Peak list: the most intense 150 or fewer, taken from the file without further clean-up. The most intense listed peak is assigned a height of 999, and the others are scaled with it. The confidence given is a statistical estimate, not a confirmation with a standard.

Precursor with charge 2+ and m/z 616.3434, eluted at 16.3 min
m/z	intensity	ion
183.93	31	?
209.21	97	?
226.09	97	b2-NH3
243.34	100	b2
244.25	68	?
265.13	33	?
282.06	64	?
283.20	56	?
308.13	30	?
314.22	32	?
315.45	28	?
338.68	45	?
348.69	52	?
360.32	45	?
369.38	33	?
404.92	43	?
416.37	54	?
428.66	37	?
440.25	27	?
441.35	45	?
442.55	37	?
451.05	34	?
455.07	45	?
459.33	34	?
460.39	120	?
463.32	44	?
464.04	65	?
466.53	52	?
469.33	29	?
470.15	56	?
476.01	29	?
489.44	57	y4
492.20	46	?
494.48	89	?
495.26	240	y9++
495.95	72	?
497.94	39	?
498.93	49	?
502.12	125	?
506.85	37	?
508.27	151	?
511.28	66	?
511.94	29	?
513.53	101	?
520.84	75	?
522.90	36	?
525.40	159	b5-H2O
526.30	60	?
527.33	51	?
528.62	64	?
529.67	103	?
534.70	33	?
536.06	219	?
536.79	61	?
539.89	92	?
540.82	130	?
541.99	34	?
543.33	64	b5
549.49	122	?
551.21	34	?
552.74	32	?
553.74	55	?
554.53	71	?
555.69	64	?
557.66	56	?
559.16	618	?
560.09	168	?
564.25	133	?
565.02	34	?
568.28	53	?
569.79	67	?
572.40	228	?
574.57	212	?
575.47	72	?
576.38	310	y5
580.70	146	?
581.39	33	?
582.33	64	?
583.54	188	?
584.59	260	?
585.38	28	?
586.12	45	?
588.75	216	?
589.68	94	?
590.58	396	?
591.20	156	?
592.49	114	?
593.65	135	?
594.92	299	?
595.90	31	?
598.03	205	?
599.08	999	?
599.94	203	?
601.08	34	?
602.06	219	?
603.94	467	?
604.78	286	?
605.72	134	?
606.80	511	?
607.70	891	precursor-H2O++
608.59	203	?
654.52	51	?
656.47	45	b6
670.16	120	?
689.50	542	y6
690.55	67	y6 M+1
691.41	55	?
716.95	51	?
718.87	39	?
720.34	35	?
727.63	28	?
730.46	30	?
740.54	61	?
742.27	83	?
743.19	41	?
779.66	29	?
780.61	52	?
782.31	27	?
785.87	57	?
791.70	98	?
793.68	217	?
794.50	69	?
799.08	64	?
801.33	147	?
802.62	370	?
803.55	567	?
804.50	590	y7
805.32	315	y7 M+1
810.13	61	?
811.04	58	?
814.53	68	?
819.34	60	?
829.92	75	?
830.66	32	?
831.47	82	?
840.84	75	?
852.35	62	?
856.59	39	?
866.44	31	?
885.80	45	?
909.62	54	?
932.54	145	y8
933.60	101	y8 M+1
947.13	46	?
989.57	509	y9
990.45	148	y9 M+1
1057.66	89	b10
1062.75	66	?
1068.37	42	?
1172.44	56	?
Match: NKGKDLSSNLR, probability 99%
Formula: C50H90N18O18
Mass error: +3.4 ppm
Share of listed intensity explained: 24%
Observed mass: 1230.672 Da
Order taken from the database: N1-K2, S8-L10

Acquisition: Sample species: Trypanosoma brucei. Recorded for this sample: material: cell lysate; treatment: affinity pull-down with TbUMSBP2 bait; extract: high-salt eluate, SDS-PAGE gel band, tryptic digest. Enzyme used for proteolysis: trypsin. Instrument = LTQ Orbitrap; fragmentation = CID. The fragment scans are low resolution (about ±0.5 m/z).